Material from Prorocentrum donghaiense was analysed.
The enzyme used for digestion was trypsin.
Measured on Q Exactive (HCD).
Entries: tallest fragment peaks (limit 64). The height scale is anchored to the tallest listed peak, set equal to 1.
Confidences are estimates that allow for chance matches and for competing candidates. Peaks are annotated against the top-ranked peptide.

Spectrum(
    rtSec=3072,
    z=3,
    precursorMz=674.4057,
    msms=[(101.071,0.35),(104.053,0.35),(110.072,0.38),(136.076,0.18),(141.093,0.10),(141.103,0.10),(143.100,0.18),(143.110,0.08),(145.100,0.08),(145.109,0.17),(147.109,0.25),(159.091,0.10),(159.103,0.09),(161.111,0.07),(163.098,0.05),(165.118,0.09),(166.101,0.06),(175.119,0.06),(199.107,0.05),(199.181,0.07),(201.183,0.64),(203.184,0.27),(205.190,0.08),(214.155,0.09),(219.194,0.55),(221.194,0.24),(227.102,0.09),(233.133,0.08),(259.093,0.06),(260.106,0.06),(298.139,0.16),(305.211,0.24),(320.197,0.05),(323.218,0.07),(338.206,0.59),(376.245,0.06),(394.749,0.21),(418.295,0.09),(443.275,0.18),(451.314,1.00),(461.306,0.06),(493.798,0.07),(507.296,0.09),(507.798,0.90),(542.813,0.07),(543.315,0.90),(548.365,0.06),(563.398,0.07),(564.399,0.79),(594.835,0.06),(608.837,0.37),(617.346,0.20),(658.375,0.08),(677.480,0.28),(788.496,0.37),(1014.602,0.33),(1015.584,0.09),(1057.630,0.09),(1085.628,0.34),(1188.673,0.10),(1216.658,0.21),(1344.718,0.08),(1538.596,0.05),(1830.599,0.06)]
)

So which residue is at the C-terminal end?
K (lysine).

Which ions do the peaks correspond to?
* 451.314 = y1
* 543.315 = b7^2
* 507.798 = b6^2
* 564.399 = y2
* 338.206 = b3^2
* 608.837 = b8^2
* 788.496 = b4
* 104.053 = imm. M
* 101.071 = imm. Q
* 1085.628 = b7
* 1014.602 = b6
* 677.480 = y3
* 305.211 = tag ion
* 394.749 = b4^2
* 1216.658 = b8
* 443.275 = b5^2
* 298.139 = PEA internal
* 1188.673 = a8
* 227.102 = PE internal
* 1057.630 = a7
* 658.375 = b3-NH3
* 1344.718 = b9
* 461.306 = b1
* 260.106 = MQ internal
* 199.107 = PE-CO internal

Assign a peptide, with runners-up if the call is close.
[iTRAQ8plex]-RVDLPEAMQILK[iTRAQ8plex] [very high, 99%]

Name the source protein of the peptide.
D-alanine--D-alanine ligase (PCOR1329_LOCUS54117, A0ABN9V2V7, Prorocentrum cordatum), residues 71 to 82.